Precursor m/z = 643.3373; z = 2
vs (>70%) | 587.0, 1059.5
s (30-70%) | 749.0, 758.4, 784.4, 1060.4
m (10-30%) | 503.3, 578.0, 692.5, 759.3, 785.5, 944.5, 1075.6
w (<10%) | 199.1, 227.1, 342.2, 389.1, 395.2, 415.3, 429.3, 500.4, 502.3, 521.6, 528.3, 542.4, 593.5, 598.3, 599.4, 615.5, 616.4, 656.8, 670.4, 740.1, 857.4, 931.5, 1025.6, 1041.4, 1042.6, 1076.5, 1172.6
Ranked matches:
  IIDSVDTFTFK, probability 0.99
Mods: none | Error: -0.1 ppm | Intensity explained: 62% | Taxon: Trypanosoma cruzi | Measured neutral mass: 1284.660 Da | Residues the ladder does not order: D6-T7, T9-K11
Ions assigned: 395.2 [y3 +TFK], 542.4 [y4 +F], 758.4 [y6 +DT], 857.4 [y7 +V], 944.5 [y8 +S], 1059.5 [y9 +D], 1172.6 [y10 +I], 587.0 [y10++], 227.1 [b2 +II], 342.2 [b3 +D], 528.3 [b5 +SV], 1041.4 [y9-H2O], 578.0 [y10-H2O++], 199.1 [a2], 759.3 [y6 isotope], 1060.4 [y9 isotope]

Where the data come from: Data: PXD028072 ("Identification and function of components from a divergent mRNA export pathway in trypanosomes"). Organism(s): Trypanosoma cruzi Dm28c. The study looks for protein interactors of the mRNA export factors TcSub2 and TceIF4AIII in Trypanosoma cruzi, to find new parts of the trypanosome mRNA maturation and export machinery. Each bait purification is paired with a wild-type control purification. Recorded for this sample: strain: Dm28c; genotype: wild type. Digested with trypsin. Instrument used: LTQ Orbitrap XL ETD. MS2 resolution: low (0.5 m/z tolerance).